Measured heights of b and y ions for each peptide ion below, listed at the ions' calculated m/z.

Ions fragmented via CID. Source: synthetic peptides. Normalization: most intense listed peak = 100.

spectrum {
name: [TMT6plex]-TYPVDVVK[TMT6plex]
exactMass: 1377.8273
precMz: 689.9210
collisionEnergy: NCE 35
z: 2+
idx,ProductMz,I %,assignment
1,331.2179,24,b1
2,345.2234,3,y4 2+
3,376.2757,52,y1
4,443.2840,1,y6 2+
5,475.3441,19,y2
6,494.2812,58,b2
7,524.8157,9,y7 2+
8,574.4125,100,y3
9,591.3340,4,b3
10,788.5079,4,y5
11,805.4293,84,b5
12,885.5607,88,y6
13,904.4977,14,b6
14,1003.5662,17,b7
15,1048.6240,22,y7
}

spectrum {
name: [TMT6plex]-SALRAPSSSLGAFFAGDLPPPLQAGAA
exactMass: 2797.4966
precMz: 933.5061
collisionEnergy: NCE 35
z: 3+
idx,ProductMz,I %,assignment
1,329.2159,1,b4 2+
2,364.7345,1,b5 2+
3,417.2092,1,y5
4,456.7769,2,b7 2+
5,500.2929,4,b8 2+
6,543.8089,3,b9 2+
7,600.3509,6,b10 2+
8,627.3461,2,y7
9,628.8616,5,b11 2+
10,657.4245,2,b4
11,664.3802,9,b12 2+
12,724.3988,7,y8
13,737.9144,11,b13 2+
14,811.4486,14,b14 2+
15,821.4516,58,y9
16,825.5144,5,b6
17,846.9672,27,b15 2+
18,875.4779,5,b16 2+
19,912.5464,21,b7
20,989.5334,100,b18 2+
21,999.5784,1,b8
22,1038.0598,6,b19 2+
23,1049.5626,3,y11
24,1086.6105,6,b9
25,1106.5841,7,y12
26,1149.5975,3,y24 2+
27,1177.6212,4,y13
28,1191.6545,10,b22 2+
29,1199.6946,2,b10
30,1255.6838,13,b23 2+
31,1256.7161,4,b11
32,1291.2024,4,b24 2+
33,1319.7131,4,b25 2+
34,1324.6896,3,y14
35,1471.7579,3,y15
36,1599.8165,1,y17
37,1712.9006,1,y18
}

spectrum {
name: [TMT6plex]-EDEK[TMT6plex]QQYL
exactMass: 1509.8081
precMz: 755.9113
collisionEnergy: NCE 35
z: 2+
idx,ProductMz,I %,assignment
1,295.1652,1,y2
2,359.2128,8,b1
3,474.2397,56,b2
4,480.7737,8,b4 2+
5,519.2951,2,y6 2+
6,544.8030,20,b5 2+
7,551.2824,1,y4
8,576.8085,1,y7 2+
9,603.2823,15,b3
10,608.8323,85,b6 2+
11,690.3640,100,b7 2+
12,908.5403,15,y5
13,960.5402,6,b4
14,1037.5829,43,y6
15,1088.5988,5,b5
16,1152.6099,10,y7
17,1216.6573,1,b6
}

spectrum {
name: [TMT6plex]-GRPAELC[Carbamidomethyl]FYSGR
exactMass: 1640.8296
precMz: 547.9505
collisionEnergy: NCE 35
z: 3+
idx,ProductMz,I %,assignment
1,175.1190,19,y1
2,222.1500,10,b2 2+
3,232.1404,10,y2
4,270.6764,5,b3 2+
5,306.1950,10,b4 2+
6,319.1725,19,y3
7,370.7163,38,b5 2+
8,427.2583,19,b6 2+
9,443.2928,10,b2
10,482.2358,57,y4
11,507.2736,57,b7 2+
12,516.2344,14,y8 2+
13,580.8078,67,b8 2+
14,600.2793,5,y10 2+
15,611.3827,10,b4
16,629.3042,67,y5
17,662.3395,76,b9 2+
18,678.3299,62,y11 2+
19,705.8555,95,b10 2+
20,734.3662,100,b11 2+
21,740.4252,10,b5
22,789.3348,48,y6
23,902.4189,33,y7
24,1013.5400,5,b7
25,1031.4615,5,y8
26,1199.5514,14,y10
}

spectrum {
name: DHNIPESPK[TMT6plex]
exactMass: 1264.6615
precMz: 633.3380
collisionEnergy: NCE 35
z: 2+
idx,ProductMz,I %,assignment
1,253.0931,10,b2
2,367.1360,20,b3
3,376.2757,5,y1
4,393.7316,4,y5 2+
5,473.3285,9,y2
6,480.2201,46,b4
7,507.2951,1,y7 2+
8,560.3605,6,y3
9,575.8245,6,y8 2+
10,577.2729,2,b5
11,689.4031,2,y4
12,706.3155,1,b6
13,786.4559,100,y5
14,793.3475,3,b7
15,899.5400,6,y6
16,1013.5829,6,y7
}

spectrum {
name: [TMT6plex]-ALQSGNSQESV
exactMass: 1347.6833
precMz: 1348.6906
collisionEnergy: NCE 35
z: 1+
idx,ProductMz,I %,assignment
1,414.2914,7,b2
2,542.3500,29,b3
3,629.3820,17,b4
4,686.4034,9,b5
5,800.4464,35,b6
6,807.3479,3,y8
7,887.4784,23,b7
8,935.4065,4,y9
9,1015.5370,48,b8
10,1048.4906,6,y10
11,1144.5796,100,b9
12,1231.6116,55,b10
}

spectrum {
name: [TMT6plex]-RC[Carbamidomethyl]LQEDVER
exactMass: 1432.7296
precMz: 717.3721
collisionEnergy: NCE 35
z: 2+
idx,ProductMz,I %,assignment
1,304.1616,2,y2
2,386.2713,10,b1
3,403.2299,83,y3
4,458.7473,4,b5 2+
5,516.2607,26,b6 2+
6,518.2569,26,y4
7,546.3019,4,b2
8,565.7949,4,b7 2+
9,630.3162,23,b8 2+
10,647.2995,3,y5
11,659.3860,4,b3
12,775.3581,2,y6
13,787.4446,4,b4
14,888.4421,8,y7
15,916.4872,22,b5
16,1031.5142,100,b6
17,1048.4728,12,y8
18,1130.5825,3,b7
19,1259.6251,38,b8
}

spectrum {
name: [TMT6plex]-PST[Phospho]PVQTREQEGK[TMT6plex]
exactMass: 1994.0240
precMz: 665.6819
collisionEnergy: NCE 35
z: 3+
idx,ProductMz,I %,assignment
1,376.2757,1,y1
2,414.2550,1,b2
3,433.2972,4,y2
4,488.2747,1,y6 2+
5,538.7985,4,y7 2+
6,562.3398,2,y3
7,588.8024,2,b8 2+
8,595.2690,3,b3
9,602.8278,4,y8 2+
10,653.3237,1,b9 2+
11,690.3984,1,y4
12,692.3218,7,b4
13,700.8884,100,y10 2+
14,781.8743,4,b11 2+
15,791.3902,3,b5
16,819.4410,2,y5
17,834.9114,2,y12 2+
18,919.4488,3,b6
}